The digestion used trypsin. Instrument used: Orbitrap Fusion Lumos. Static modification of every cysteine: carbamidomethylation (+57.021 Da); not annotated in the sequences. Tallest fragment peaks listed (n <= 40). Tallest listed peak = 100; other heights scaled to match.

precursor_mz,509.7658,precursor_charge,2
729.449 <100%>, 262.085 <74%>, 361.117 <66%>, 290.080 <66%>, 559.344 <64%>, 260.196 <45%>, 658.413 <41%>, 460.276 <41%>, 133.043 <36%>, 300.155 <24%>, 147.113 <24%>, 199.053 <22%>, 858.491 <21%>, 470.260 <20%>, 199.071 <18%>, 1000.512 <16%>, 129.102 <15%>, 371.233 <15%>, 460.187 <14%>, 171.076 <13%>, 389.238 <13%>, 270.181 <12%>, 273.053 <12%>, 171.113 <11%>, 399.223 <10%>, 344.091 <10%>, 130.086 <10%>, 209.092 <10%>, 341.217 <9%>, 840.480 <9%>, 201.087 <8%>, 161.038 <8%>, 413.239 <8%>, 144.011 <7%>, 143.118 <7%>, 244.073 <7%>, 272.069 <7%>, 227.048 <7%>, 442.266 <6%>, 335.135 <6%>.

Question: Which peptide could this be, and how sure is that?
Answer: CEAVVAELK
How sure: 99%

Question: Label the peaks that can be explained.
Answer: y7 729.449 | a2 262.085 | b3 361.117 | b2 290.080 | y5 559.344 | y2 260.196 | y6 658.413 | y4 460.276 | a1 133.043 | internal-EAV 300.155 | y1 147.113 | y8 858.491 | y1-H2O 129.102 | b4 460.187 | y3 389.238 | internal-AVV 270.181 | internal-AV 171.113 | internal-EAVV 399.223 | y1-NH3 130.086 | internal-AVVA 341.217 | y8-H2O 840.480 | internal-EA 201.087 | internal-VAEL 413.239 | internal-AV-CO 143.118 | b2-H2O 272.069 | y4-H2O 442.266

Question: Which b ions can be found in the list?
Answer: b2, b3 and b4.

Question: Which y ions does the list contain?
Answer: y1, y2, y3, y4, y5, y6, y7 and y8.

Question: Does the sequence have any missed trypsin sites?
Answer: Missed sites: 0.

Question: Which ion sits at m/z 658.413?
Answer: m/z 658.413 is y6: the last 6 residues (VVAELK), charge 1+.